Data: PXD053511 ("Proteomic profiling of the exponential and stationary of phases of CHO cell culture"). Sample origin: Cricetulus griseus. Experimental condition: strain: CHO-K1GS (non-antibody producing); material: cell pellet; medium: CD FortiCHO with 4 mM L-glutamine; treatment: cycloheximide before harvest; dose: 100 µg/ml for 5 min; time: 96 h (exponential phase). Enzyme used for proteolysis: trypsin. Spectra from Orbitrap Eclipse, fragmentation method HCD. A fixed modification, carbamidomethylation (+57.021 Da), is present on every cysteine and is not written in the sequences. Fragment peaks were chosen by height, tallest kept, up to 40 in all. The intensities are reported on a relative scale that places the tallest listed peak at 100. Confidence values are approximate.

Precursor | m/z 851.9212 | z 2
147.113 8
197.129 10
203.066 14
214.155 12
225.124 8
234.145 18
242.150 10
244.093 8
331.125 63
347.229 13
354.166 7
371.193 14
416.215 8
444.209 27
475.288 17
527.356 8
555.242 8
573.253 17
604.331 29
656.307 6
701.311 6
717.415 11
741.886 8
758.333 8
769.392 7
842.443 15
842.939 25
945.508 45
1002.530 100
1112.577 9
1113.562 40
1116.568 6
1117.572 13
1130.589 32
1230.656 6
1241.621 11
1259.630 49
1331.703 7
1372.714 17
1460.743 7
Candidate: SDQLEQGPMIEQLSK [99%]
Molecular formula: C71H119N19O27S
Calculated monoisotopic mass: 1701.8244 Da
Explained intensity: 83%
Backbone bonds with an ion: 12 of 14
Precursor neutral mass: 1701.828 Da
Residues whose order the peaks leave open: S1-D2, P8-M9
Peaks accounted for: y1 147.113, y2 234.145, y3 347.229, y4 475.288, y5 604.331, y6 717.415, y8 945.508, y9 1002.530, y10 1130.589, y11 1259.630, y12 1372.714, b2 203.066, b3 331.125, b4 444.209, b5 573.253, b6 701.311, b7 758.333, y7-NH3^2+ 416.215, y10-H2O 1112.577, y10-NH3 1113.562, y11-H2O 1241.621, y13-H2O^2+ 741.886, b5-H2O 555.242, int QL-CO 214.155, int QL 242.150, int DQ 244.093, int QLE 371.193